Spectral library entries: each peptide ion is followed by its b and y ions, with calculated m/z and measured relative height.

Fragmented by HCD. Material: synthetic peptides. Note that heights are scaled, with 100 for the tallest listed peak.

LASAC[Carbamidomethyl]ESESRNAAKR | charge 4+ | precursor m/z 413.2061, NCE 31
175.119 21 y1
185.128 14 b2
401.736 13 y7++
436.542 25 y11+++
460.221 7 y12+++
466.257 10 y8++
489.232 10 y13+++
509.773 71 y9++
574.294 60 y10++
654.310 100 y11++
689.828 36 y12++
733.344 15 y13++
738.349 8 b14++

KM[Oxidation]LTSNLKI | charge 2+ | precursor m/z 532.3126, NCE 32
132.102 9 y1
245.638 2 b4++
260.197 88 y2
276.138 17 b2
346.176 3 b6++
373.281 8 y3
389.222 17 b3
402.718 3 b7++
466.765 5 b8++
468.265 2 y8++
487.324 4 y4
490.269 11 b4
574.356 12 y5
577.301 12 b5
675.404 25 y6
691.344 63 b6
788.488 42 y7
804.428 100 b7
932.523 4 b8
935.523 30 y8

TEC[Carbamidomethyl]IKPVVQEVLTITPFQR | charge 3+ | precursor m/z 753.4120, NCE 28
175.119 5 y1
231.098 12 b2
391.128 11 b3
504.212 9 b4
528.281 17 b9++
547.299 69 y4
592.803 98 b10++
632.307 4 b5
642.337 55 b11++
648.346 95 y5
749.403 21 b13++
761.430 54 y6
828.428 6 b7
856.469 6 b15++
862.478 100 y7
927.497 21 b8
975.562 57 y8
1014.569 10 y17++
1055.555 11 b9
1074.631 10 y9
1184.598 29 b10
1203.673 6 y10
1283.666 15 b11

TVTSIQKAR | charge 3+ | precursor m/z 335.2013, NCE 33
175.119 100 y1
201.123 8 b2
246.156 11 y2
351.716 3 y6++
374.251 9 y3
502.310 16 y4
615.394 9 y5
702.426 6 y6

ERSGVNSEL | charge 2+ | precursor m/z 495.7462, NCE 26
132.102 56 y1
261.145 7 y2
265.140 1 b5++
286.151 5 b2
322.162 6 b6++
348.177 9 y3
365.678 21 b7++
373.183 1 b3
430.199 13 b8++
430.204 13 b4
462.219 2 y4
529.273 32 b5
643.316 61 b6
705.341 1 y7
730.348 64 b7
859.390 100 b8

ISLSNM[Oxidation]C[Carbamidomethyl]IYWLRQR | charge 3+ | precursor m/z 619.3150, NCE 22
175.119 1 y1
201.123 28 b2
314.207 2 b3
379.725 1 y5++
401.239 3 b4
461.256 3 y6++
517.798 1 y7++
597.814 6 y8++
671.331 6 y9++
728.353 21 y10++
771.869 86 y11++
828.411 80 y12++
871.927 100 y13++

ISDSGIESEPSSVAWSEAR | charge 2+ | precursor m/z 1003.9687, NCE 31
175.119 6 y1
201.123 4 b2
246.156 8 y2
316.150 5 b3
375.199 4 y3
460.204 22 b5
462.231 13 y4
573.288 7 b6
648.310 11 y5
702.330 5 b7
719.347 16 y6
818.416 5 y7
905.448 5 y8
918.405 4 b9
992.480 4 y9
1089.532 100 y10
1218.575 15 y11
1305.607 33 y12
1434.650 40 y13
1604.755 5 y15